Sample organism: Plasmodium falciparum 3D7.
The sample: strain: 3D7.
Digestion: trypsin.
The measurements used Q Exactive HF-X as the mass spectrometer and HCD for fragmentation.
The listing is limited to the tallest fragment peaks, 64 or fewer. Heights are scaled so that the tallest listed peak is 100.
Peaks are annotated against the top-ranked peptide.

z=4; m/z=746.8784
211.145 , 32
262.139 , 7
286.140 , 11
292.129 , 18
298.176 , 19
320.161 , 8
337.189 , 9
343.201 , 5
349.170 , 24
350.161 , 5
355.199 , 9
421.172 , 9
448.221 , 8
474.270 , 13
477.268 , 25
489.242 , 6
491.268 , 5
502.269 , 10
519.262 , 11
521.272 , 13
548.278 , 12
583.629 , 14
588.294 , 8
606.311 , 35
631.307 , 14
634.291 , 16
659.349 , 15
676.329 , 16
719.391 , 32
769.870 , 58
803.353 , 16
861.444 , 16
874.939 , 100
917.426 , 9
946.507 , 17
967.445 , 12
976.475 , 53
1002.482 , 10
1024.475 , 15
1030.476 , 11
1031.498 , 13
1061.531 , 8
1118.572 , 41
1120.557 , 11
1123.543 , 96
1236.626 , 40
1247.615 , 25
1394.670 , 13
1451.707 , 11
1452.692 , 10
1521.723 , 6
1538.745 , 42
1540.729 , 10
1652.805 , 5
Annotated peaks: y(2) +DK at 262.139, y(3) +S at 349.170, y(4) +K at 477.268, y(5) +E at 606.311, y(6) +I at 719.391, y(8) +NL at 946.507, y(10) +GD at 1118.572, y(11) +E at 1247.615, y(12) +F at 1394.670, y(13) +G at 1451.707, y(14) +S at 1538.745, y(14)++ at 769.870, y(16)++ +PI at 874.939, y(16)+++ at 583.629, b(3) +VGY at 320.161, b(4) +Q at 448.221, b(5) +A at 519.262, b(6) +D at 634.291, b(8) +KV at 861.444, b(9) +D at 976.475, b(10) +F at 1123.543, b(11) +I at 1236.626, y(5)-H2O at 588.294, y(14)-NH3 at 1521.723, internal-IP at 211.145, internal-YQ at 292.129, internal-PIS at 298.176, internal-PISG at 355.199, internal-SGFE at 421.172, internal-PISGF at 502.269, internal-PISGFE at 631.307
Shortlist:
* VGYQADKVDFIPISGFEGDNLIEKSDK (confident, 99%)
Formula: C134H206N32O45
Mass error: +1.0 ppm
Explained intensity: 77%
Source protein: Elongation factor 1-alpha (PF3D7_1357000, Q8I0P6)
Residues: 179-205
Taxon: Plasmodium falciparum
Residues whose order the peaks leave open: V1-Y3, K7-V8, P12-I13, G18-D19, N20-L21, D26-K27